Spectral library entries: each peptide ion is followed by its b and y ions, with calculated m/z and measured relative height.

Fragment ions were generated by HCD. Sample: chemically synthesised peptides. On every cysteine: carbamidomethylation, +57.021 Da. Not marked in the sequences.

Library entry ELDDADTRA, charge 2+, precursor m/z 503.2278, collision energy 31
243.134; 110 b2
246.156; 70 y2
347.204; 770 y3
462.231; 580 y4
533.268; 570 y5
648.295; 570 y6
763.322; 1000 y7
876.406; 50 y8

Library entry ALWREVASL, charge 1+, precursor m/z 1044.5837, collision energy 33
185.128; 53 b2
371.208; 211 b3
527.309; 1000 b4
656.352; 579 b5
674.383; 263 y6
755.420; 211 b6
826.457; 474 b7
860.462; 368 y7
913.489; 631 b8

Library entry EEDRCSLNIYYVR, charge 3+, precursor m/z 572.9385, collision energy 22
175.119; 30 y1
259.092; 20 b2
274.187; 70 y2
300.661; 90 y4 2+
357.203; 70 y5 2+
389.145; 30 b6 2+
414.224; 60 y6 2+
437.251; 520 y3
445.687; 70 b7 2+
470.766; 20 y7 2+
502.709; 240 b8 2+
559.251; 170 b9 2+
600.314; 1000 y4
640.782; 20 b10 2+
713.398; 270 y5
729.862; 100 y11 2+
777.283; 60 b6
794.383; 20 y12 2+
827.441; 370 y6
890.367; 100 b7
940.525; 10 y7
1004.410; 160 b8
1117.494; 40 b9

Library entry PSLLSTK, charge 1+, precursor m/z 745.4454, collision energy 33
147.113; 120 y1
185.092; 300 b2
248.160; 150 y2
298.176; 1000 b3
335.193; 670 y3
411.260; 350 b4
448.277; 410 y4
498.292; 200 b5
561.361; 180 y5
599.340; 50 b6
648.393; 150 y6

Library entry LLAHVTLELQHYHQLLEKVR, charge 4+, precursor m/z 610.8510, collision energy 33
175.119; 447 y1
227.175; 564 b2
274.187; 202 y2
322.708; 96 y5 2+
379.250; 53 y6 2+
402.282; 415 y3
435.271; 298 b4
441.582; 85 y10 3+
511.809; 351 y8 2+
519.284; 64 b13 3+
521.963; 170 y12 3+
531.325; 1000 y4
534.340; 287 b5
561.970; 362 b14 3+
593.341; 436 y9 2+
599.665; 74 b15 3+
628.362; 74 b11 2+
635.388; 234 b6
636.355; 330 y15 3+
644.409; 968 y5
661.870; 873 y10 2+
669.378; 266 y16 3+
680.374; 74 b17 3+
715.064; 436 y17 3+
725.899; 202 y11 2+
738.743; 426 y18 3+
748.472; 149 b7
757.493; 479 y6
776.438; 170 y19 3+
778.423; 479 b13 2+
782.441; 458 y12 2+
842.452; 319 b14 2+
846.963; 319 y13 2+
877.514; 458 b8
885.552; 330 y7
898.994; 64 b15 2+
903.505; 372 y14 2+
954.029; 776 y15 2+
955.536; 74 b16 2+
990.598; 170 b9
1003.563; 468 y16 2+
1022.611; 479 y8
1118.657; 85 b10
1185.674; 85 y9

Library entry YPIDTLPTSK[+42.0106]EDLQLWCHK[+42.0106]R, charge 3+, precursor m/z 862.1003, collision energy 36
175.119; 360 y1
261.123; 310 b2
345.224; 230 y2
374.207; 50 b3
482.283; 330 y3
489.234; 80 b4
590.282; 80 b5
642.314; 590 y4
703.366; 210 b6
828.393; 870 y5
941.477; 1000 y6
1069.536; 500 y7
1182.620; 290 y8
1297.647; 290 y9
1402.674; 50 b12
1426.690; 260 y10
1683.827; 70 y12
1881.928; 60 y14

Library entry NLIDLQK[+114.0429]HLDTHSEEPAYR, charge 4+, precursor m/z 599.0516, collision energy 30
175.119; 80 y1
228.134; 300 b2
253.640; 40 y4 2+
341.218; 80 b3
494.728; 90 y8 2+
506.272; 200 y4
545.252; 290 y9 2+
566.273; 40 y13 3+
602.765; 100 y10 2+
635.315; 130 y5
646.654; 190 y15 3+
659.307; 110 y11 2+
684.996; 530 y16 3+
686.008; 80 b17 3+
722.691; 1000 y17 3+
727.837; 260 y12 2+
760.385; 70 y18 3+
764.357; 170 y6
848.906; 160 y13 2+
851.389; 260 y7
969.477; 70 y15 2+
1026.990; 50 y16 2+

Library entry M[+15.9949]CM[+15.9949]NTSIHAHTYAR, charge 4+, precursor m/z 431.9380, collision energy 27
175.119; 70 y1
205.113; 10 y3 2+
246.156; 220 y2
255.637; 130 y4 2+
285.812; 110 y7 3+
308.073; 130 b2
323.507; 60 y8 3+
324.167; 70 y5 2+
352.518; 50 y9 3+
359.685; 140 y6 2+
386.200; 70 y10 3+
409.219; 270 y3
424.214; 30 y11 3+
428.215; 1000 y7 2+
455.109; 60 b3
473.226; 70 y12 3+
484.757; 510 y8 2+
504.191; 20 b8 2+
510.267; 270 y4
526.570; 170 y13 3+
528.273; 690 y9 2+
539.709; 10 b9 2+
569.152; 150 b4
578.797; 170 y10 2+
608.239; 30 b10 2+
635.818; 90 y11 2+
647.326; 290 y5
670.199; 50 b5
709.336; 10 y12 2+
718.363; 330 y6
757.231; 10 b6
855.422; 50 y7

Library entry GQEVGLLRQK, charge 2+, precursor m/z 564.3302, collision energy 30
147.113; 80 y1
186.087; 590 b2
275.171; 30 y2
315.130; 580 b3
357.735; 20 y6 2+
407.269; 130 y7 2+
414.198; 60 b4
431.272; 110 y3
471.220; 20 b5
471.790; 220 y8 2+
535.819; 30 y9 2+
544.357; 200 y4
584.304; 10 b6
657.441; 110 y5
714.462; 1000 y6
813.531; 490 y7
942.573; 510 y8
981.548; 50 b9

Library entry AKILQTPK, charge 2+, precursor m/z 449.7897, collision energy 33
147.113; 260 y1
200.139; 440 b2
244.166; 570 y2
313.223; 140 b3
345.213; 230 y3
414.271; 200 y7 2+
473.272; 120 y4
586.356; 600 y5
655.414; 60 b6
699.440; 1000 y6

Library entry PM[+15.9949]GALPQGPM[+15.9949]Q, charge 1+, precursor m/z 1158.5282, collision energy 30
245.095; 50 b2
294.112; 20 y2
302.117; 50 b3
373.154; 110 b4
391.165; 120 y3
448.186; 220 y4
486.238; 130 b5
576.245; 30 y5
583.291; 20 b6
673.297; 1000 y6
711.349; 100 b7
768.371; 60 b8
786.381; 60 y7

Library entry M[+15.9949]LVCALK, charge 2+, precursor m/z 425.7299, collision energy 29
147.113; 440 y1
260.197; 220 y2
261.127; 180 b2
295.670; 50 y5 2+
331.234; 190 y3
360.195; 170 b3
491.265; 600 y4
520.226; 10 b4
590.333; 1000 y5
703.417; 260 y6

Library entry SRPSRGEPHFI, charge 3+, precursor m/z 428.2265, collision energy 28
132.102; 20 y1
244.140; 20 b2
279.170; 100 y2
385.699; 120 b7 2+
428.225; 340 b4
434.225; 90 b8 2+
502.755; 1000 b9 2+
513.282; 20 y4
520.270; 30 y9 2+
576.289; 60 b10 2+